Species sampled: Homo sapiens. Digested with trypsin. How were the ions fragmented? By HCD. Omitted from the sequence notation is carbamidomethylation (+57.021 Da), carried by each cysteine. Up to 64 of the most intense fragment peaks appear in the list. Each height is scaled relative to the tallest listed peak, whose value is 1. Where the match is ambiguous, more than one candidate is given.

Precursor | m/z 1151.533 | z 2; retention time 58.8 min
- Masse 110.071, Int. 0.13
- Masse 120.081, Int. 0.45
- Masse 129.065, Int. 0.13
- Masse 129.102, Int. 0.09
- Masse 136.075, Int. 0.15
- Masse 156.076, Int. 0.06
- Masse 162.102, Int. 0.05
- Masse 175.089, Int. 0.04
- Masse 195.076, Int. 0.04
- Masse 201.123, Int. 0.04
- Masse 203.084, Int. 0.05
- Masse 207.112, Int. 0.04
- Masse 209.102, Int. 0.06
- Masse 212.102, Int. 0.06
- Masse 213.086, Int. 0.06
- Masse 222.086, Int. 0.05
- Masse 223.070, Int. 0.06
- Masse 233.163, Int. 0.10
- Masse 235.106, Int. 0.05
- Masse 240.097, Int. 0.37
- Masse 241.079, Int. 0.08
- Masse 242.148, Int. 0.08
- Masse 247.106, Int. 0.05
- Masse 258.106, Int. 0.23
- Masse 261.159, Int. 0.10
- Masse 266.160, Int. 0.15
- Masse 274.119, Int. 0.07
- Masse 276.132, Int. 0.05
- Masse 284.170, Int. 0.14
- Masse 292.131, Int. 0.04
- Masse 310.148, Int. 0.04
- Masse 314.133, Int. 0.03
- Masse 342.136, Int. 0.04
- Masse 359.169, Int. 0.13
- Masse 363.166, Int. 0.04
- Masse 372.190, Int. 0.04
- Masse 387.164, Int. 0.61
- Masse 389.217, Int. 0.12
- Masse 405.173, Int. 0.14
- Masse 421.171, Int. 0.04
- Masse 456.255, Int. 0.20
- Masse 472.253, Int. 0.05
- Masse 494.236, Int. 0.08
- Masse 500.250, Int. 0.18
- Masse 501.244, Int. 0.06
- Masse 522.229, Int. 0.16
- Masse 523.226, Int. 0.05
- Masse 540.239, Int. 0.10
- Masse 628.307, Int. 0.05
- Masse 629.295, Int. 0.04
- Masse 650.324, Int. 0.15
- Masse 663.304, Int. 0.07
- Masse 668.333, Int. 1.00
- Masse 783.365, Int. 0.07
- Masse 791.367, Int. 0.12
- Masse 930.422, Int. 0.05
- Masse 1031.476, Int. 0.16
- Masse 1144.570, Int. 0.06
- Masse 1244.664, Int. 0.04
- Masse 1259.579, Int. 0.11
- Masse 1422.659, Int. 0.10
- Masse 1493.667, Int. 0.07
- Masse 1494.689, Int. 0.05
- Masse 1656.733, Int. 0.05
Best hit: EQFLQYAYDITFDPDTAHK
Estimated confidence: 99%
Not ruled out: -
Modifications: none
Elemental formula: C106H148N24O34
Calculated monoisotopic mass: 2301.0590 Da
Intensity explained: 81%
Bonds covered: 13 of 18
Source protein: Tripartite motif-containing protein 16 (TRIM16, O95361)
Protein positions: 366-384
Taxon: Homo sapiens
Marked peaks: 110.071 = imm. H, 120.081 = imm. F, 129.102 = y1-H2O, 136.075 = imm. Y, 207.112 = internal YA-CO, 209.102 = internal AH, 213.086 = internal DP, 233.163 = internal FL-CO, 235.106 = internal YA, 240.097 = b2-H2O, 241.079 = b2-NH3, 242.148 = internal LQ, 258.106 = b2, 261.159 = internal FL, 266.160 = y2-H2O, 276.132 = internal QF, 284.170 = y2, 310.148 = internal TAH, 314.133 = internal PDT, 363.166 = internal QYA, 387.164 = b3-H2O, 389.217 = internal QFL, 405.173 = b3, 456.255 = y4, 500.250 = b4-H2O, 501.244 = b4-NH3, 522.229 = internal PDTAH, 628.307 = b5-H2O, 629.295 = b5-NH3, 650.324 = y6-H2O, 668.333 = y6, 783.365 = y7, 791.367 = b6-H2O, 930.422 = y8, 1031.476 = y9, 1144.570 = y10, 1259.579 = y11, 1422.659 = y12, 1493.667 = y13, 1656.733 = y14